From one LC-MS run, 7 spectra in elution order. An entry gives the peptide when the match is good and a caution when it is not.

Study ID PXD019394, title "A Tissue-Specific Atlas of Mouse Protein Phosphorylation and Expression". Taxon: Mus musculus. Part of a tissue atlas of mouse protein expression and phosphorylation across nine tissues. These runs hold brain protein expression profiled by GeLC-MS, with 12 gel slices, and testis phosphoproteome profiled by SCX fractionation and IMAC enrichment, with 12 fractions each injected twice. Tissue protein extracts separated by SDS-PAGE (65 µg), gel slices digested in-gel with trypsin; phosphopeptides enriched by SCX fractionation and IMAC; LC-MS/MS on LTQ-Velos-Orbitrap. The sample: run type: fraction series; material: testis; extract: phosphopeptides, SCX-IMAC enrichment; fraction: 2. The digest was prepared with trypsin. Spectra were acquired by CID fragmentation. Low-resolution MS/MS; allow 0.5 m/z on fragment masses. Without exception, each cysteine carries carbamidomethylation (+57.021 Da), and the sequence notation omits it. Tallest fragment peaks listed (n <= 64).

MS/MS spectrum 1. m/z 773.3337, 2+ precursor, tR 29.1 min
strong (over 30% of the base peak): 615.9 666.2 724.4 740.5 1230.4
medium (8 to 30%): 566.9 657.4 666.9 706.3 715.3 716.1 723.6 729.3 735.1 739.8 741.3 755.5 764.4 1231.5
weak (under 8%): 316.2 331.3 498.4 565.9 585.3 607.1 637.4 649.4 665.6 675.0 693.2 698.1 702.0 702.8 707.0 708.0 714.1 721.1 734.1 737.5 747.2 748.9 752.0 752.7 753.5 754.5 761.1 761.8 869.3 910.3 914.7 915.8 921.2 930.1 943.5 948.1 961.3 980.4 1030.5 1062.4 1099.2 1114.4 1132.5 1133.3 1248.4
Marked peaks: 615.9: y11^2, 1230.4: y11, 666.2: y12^2, 724.4: p-H3PO4^2, 657.4: y12-H2O^2, 566.9: y11-H3PO4^2, 1231.5: y11 iso1, 585.3: y5, 331.3: y3, 316.2: b3, 1062.4: y9, 1030.5: b10-H2O, 498.4: y4, 1132.5: y11-H3PO4, 943.5: b9-H2O
Candidates, best first:
- TLTPANS(+79.97)PVSS(+79.97)PSK (highly likely, 85%)
- TLTPANS(+79.97)PVS(+79.97)SPSK (less likely, 10%)
Error: +0.2 ppm; Organism: Mus musculus

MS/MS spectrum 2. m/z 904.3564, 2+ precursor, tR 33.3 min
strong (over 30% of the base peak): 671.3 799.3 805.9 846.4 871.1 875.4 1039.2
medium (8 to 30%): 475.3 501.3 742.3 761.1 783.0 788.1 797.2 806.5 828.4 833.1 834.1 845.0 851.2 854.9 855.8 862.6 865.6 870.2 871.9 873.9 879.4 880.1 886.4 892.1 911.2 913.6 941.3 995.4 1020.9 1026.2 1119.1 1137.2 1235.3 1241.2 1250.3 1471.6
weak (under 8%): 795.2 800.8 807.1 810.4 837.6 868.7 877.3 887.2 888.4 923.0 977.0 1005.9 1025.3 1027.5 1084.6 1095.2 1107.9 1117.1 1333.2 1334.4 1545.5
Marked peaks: 671.3: y7, 1039.2: b10-H3PO4, 799.3: y9, 1137.2: b10, 742.3: y8, 1235.3: b12-H3PO4, 475.3: y5, 1119.1: b10-H2O, 911.2: b8-H3PO4, 1333.2: b12
Candidates, best first:
- DTEDTS(+79.97)S(+79.97)LGAPVSSPGK (less likely, 30%)
- DTEDT(+79.97)SS(+79.97)LGAPVSSPGK (less likely, 25%)
- DT(+79.97)EDTSS(+79.97)LGAPVSSPGK (less likely, 15%)
- DTEDT(+79.97)S(+79.97)SLGAPVSSPGK (less likely, 10%)

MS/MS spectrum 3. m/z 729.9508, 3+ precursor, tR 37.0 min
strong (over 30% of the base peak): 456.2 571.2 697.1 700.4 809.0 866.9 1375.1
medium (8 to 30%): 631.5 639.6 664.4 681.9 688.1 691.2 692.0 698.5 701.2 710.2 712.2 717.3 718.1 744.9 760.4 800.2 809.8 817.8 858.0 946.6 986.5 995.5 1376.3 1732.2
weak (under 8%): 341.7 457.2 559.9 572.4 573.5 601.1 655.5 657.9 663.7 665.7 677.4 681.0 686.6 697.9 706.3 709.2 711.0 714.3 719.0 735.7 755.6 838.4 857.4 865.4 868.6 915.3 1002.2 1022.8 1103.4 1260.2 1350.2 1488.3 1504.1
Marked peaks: 697.1: p-H3PO4^3, 456.2: y4, 571.2: y5, 809.0: b14^2, 700.4: y6, 866.9: b15^2, 1375.1: b12, 817.8: b15-H3PO4^2, 744.9: b13^2, 664.4: b7-H3PO4, 1376.3: b12 iso1, 858.0: b15-H2O^2, 946.6: y17-H3PO4^2 or y16^2, 995.5: y17^2, 986.5: y17-H2O^2, 760.4: b14-H3PO4^2, 688.1: b12^2, 701.2: y6 iso1, 639.6: b12-H3PO4^2, 800.2: b14-H2O^2, 1260.2: b11, 1488.3: b13, 457.2: y4 iso1, 572.4: y5 iso1, 735.7: b13-H2O^2, 915.3: b16^2
Candidates, best first:
- VVPS(+79.97)PDSDS(+79.97)DTDLEDPSPR (less likely, 35%)
- VVPS(+79.97)PDSDSDT(+79.97)DLEDPSPR (less likely, 20%)
- VVPS(+79.97)PDS(+79.97)DSDTDLEDPSPR (less likely, 20%)
- VVPSPDS(+79.97)DS(+79.97)DTDLEDPSPR (less likely, 10%)
Organism: Mus musculus

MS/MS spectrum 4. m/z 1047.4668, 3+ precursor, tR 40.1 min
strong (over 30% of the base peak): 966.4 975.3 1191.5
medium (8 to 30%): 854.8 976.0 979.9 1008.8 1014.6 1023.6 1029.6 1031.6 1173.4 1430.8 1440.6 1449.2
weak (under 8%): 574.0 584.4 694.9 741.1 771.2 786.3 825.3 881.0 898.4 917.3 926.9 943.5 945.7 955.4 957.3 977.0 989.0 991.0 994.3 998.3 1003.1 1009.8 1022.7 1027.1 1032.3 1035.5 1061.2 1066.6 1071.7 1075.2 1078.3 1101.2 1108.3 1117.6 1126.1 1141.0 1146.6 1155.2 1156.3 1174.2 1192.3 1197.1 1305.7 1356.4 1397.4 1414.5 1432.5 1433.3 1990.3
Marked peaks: 975.3: y21^2, 1191.5: b12, 854.8: y18^2, 1173.4: b12-H2O, 1031.6: y11-H2O or y22^2, 1440.6: b31-H2O^2 or b31-NH3^2, 1432.5: b15, 584.4: y6, 989.0: b21-H2O^2, 1146.6: y12, 1192.3: b12 iso1, 825.3: y9, 1126.1: y24^2, 898.4: y19^2, 1433.3: b15 iso1
Candidates, best first:
- TNLTSQSSATSLPGSPGS(+79.97)PGSPGS(+79.97)PGSPGSVPK (about even, 55%)
- TNLTSQSSATSLPGSPGS(+79.97)PGSPGSPGS(+79.97)PGSVPK (less likely, 10%)
- TNLTSQSSATSLPGSPGSPGS(+79.97)PGS(+79.97)PGSPGSVPK (less likely, 10%)
- TNLTSQSSATSLPGSPGS(+79.97)PGS(+79.97)PGSPGSPGSVPK (less likely, 10%)

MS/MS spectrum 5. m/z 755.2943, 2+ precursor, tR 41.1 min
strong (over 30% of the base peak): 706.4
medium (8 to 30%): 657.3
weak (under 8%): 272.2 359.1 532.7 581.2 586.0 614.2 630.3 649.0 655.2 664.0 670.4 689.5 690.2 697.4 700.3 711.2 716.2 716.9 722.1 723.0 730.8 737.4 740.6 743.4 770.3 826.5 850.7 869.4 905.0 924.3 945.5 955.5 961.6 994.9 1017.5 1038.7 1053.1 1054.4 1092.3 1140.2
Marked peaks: 706.4: p-H3PO4^2, 1092.3: y10, 359.1: y3, 1053.1: b10-H3PO4, 655.2: b6-H3PO4, 700.3: y6, 924.3: y8, 581.2: y11-H3PO4^2, 826.5: y8-H3PO4
Candidates, best first:
- SYS(+79.97)PAS(+79.97)GPPFSPR (highly likely, 95%)
Error: +0.1 ppm; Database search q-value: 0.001; Organism: Mus musculus

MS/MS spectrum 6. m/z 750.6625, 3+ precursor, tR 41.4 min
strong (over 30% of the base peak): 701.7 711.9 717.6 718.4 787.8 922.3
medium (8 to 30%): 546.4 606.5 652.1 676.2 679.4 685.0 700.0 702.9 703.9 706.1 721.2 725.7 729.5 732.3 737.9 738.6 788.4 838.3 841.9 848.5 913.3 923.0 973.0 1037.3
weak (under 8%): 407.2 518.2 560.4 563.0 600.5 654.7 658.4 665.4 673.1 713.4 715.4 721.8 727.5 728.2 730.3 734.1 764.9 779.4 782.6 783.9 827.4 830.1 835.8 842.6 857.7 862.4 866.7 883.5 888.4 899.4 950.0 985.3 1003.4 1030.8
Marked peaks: 922.3: y18^2, 711.9: b15-H3PO4^2, 701.7: y13^2, 787.8: y15^2, 546.4: y10^2, 973.0: y19^2, 838.3: y16^2, 729.5: b8-H2O, 676.2: b7, 848.5: b9, 407.2: b4, 658.4: b7-H2O, 1003.4: b21-H3PO4^2, 713.4: y7-NH3, 518.2: y5, 827.4: y8
Candidates, best first:
- SAFTPATATGSS(+79.97)PS(+79.97)PVLGQGEK (about even, 50%)
- SAFTPATATGS(+79.97)SPS(+79.97)PVLGQGEK (less likely, 35%)
- SAFTPATATGS(+79.97)S(+79.97)PSPVLGQGEK (less likely, 10%)
Organism: Mus musculus

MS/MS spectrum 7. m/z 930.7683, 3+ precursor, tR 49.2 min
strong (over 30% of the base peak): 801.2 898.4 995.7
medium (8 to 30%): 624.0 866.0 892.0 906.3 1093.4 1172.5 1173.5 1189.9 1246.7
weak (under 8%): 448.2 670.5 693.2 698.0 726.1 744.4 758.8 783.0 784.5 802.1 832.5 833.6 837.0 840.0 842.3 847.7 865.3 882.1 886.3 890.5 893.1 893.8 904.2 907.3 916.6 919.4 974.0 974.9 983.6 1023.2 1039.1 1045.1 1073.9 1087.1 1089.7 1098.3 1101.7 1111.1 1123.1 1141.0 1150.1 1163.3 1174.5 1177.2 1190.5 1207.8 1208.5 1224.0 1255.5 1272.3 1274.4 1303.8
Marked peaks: 995.7: y18^2, 801.2: b7, 1093.4: y20^2, 1173.5: y21^2, 1246.7: y12, 624.0: y12^2, 802.1: b7 iso1, 842.3: y8
Candidates, best first:
- ESEVCPVPTNS(+79.97)PS(+79.97)PPPLPPPPPLPK (more likely than not, 75%)
- ESEVCPVPT(+79.97)NS(+79.97)PSPPPLPPPPPLPK (less likely, 5%)
Organism: Mus musculus